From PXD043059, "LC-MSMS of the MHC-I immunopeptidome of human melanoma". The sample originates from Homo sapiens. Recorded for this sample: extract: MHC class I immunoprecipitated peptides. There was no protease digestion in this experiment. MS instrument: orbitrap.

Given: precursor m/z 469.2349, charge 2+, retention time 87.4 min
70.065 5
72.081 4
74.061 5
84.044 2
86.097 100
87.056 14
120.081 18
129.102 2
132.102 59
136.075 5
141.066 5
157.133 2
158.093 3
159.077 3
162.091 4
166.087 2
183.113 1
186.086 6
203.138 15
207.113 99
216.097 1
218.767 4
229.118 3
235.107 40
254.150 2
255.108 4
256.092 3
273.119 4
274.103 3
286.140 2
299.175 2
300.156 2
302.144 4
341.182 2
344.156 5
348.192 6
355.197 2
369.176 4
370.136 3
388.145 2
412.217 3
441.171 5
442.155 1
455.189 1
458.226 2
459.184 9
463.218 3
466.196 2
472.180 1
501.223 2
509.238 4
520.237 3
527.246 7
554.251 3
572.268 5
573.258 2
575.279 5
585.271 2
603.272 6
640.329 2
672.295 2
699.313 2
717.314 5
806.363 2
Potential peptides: {"GQSALYDAL": "leaning"}
Observed mass: 936.455 Da
What each peak is: 132.102 -> y1 +L, 203.138 -> y2 +A, 186.086 -> b2 +GQ, 273.119 -> b3 +S, 344.156 -> b4 +A, 806.363 -> b8, 300.156 -> y3-H2O, 463.218 -> y4-H2O, 255.108 -> b3-H2O, 256.092 -> b3-NH3, 603.272 -> b6-NH3, 717.314 -> b7-H2O, 158.093 -> a2, 141.066 -> internal SA-H2O, 159.077 -> internal SA, 216.097 -> internal QS, 348.192 -> internal ALY, 84.044 -> imm(Q-NH3), 86.097 -> imm(L/I), 136.075 -> imm(Y)